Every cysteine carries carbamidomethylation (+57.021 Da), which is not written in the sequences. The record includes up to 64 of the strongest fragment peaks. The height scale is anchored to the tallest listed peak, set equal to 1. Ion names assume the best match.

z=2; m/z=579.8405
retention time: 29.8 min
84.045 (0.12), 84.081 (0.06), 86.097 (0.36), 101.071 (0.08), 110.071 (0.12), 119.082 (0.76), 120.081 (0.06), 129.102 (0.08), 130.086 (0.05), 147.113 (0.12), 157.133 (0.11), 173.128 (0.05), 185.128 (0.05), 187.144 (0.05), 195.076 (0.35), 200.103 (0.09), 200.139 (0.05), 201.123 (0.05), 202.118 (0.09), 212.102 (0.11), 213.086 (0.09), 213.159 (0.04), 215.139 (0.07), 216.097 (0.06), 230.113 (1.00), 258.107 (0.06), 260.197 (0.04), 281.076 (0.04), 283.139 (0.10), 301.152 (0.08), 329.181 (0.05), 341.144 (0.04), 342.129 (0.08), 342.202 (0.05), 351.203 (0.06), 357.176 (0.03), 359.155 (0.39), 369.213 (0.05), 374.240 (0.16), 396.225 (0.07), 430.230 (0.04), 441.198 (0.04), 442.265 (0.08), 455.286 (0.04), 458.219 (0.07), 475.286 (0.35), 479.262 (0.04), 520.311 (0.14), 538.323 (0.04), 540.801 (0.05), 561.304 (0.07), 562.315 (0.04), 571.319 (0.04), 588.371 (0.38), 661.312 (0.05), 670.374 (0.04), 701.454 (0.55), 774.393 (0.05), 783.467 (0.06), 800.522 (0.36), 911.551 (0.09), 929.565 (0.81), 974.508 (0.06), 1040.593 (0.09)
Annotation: {"147.113": "y1", "260.197": "y2", "374.240": "y3", "475.286": "y4", "588.371": "y5", "701.454": "y6", "800.522": "y7", "929.565": "y8", "230.113": "b2", "359.155": "b3", "458.219": "b4", "129.102": "y1-H2O", "130.086": "y1-NH3", "911.551": "y8-H2O", "1040.593": "y9-NH3", "520.311": "y9-H2O++", "212.102": "b2-H2O", "213.086": "b2-NH3", "341.144": "b3-H2O", "342.129": "b3-NH3", "441.198": "b4-NH3", "202.118": "a2", "430.230": "a4", "187.144": "int LT-CO", "213.159": "int VL", "215.139": "int LT", "216.097": "int TN", "258.107": "int QE", "329.181": "int LTN", "342.202": "int EVL", "357.176": "int QEV", "442.265": "int LLTN", "455.286": "int EVLL", "84.045": "imm. E-H2O", "84.081": "imm. K-NH3", "86.097": "imm. L/I", "101.071": "imm. Q"}
Sequences that fit:
1. TQEVLLTNIK (prob. 99%)
Modified residues: none | Formula: C51H91N13O17 | Theoretical neutral mass: 1157.6656 Da | Share of listed intensity explained: 71% | Backbone bonds with an ion: 8 of 9 | Precursor neutral mass: 1157.666 Da | Stretches of unproven order: T1-Q2

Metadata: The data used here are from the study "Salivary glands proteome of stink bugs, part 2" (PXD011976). Sample source (organism): Nezara viridula. Experimental condition: material: salivary glands; sex and stage: mature female; extract: soluble protein extract, trypsin digest. Proteolytic enzyme: trypsin. Instrument of acquisition: Q Exactive Plus.